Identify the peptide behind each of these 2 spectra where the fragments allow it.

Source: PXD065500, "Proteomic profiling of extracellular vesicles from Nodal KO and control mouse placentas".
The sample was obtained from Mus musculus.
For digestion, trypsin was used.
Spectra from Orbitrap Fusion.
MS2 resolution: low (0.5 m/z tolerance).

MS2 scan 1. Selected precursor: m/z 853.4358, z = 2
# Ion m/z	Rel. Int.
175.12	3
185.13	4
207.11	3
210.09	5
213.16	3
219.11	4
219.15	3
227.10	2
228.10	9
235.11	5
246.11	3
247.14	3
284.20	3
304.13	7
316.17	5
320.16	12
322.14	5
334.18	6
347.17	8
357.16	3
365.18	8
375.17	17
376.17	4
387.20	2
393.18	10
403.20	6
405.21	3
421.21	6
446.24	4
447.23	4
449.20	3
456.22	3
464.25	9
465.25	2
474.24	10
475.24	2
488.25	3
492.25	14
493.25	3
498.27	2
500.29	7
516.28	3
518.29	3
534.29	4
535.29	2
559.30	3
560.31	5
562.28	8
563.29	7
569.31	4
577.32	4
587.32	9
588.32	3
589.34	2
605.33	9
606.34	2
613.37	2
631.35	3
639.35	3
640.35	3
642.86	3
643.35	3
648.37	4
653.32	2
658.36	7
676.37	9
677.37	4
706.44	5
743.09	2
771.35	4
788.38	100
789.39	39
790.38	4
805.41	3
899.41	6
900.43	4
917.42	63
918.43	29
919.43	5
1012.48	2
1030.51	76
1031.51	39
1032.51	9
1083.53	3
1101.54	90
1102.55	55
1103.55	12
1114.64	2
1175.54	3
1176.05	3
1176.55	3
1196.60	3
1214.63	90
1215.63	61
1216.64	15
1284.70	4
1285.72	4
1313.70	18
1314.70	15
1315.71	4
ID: GLEM(+15.99)KTILAENDEVK (confidence 0.50)
Observed mass: 1704.857 Da
Annotation: y9 1030.51, y8 917.42, y9 M+1 1031.51, y8 M+1 918.43, b12-18 1313.70, y3 375.17, b12-18 M+1 1314.70, b11 1216.64, b6 676.37, y2-18 228.10, y5-17 587.32, b6-18 658.36, y8-18 899.41, b4 447.23, y3 M+1 376.17, b7-18 771.35, b6 M+1 677.37, a6 648.37, y5-17 M+1 588.32, y2 246.11, y3-18 357.16, y9-18 1012.48

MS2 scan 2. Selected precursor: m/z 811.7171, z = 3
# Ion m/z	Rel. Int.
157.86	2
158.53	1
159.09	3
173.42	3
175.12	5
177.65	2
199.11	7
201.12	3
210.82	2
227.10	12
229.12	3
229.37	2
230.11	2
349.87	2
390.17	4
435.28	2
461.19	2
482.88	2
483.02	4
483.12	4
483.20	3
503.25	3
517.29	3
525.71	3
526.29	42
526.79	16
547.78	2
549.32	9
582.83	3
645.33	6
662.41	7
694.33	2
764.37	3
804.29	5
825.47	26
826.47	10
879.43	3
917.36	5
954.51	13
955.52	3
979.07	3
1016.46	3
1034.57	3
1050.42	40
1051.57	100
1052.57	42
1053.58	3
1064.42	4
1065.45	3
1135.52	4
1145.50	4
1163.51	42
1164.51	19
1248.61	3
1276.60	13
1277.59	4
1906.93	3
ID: no reliable match
Observed mass: 2432.129 Da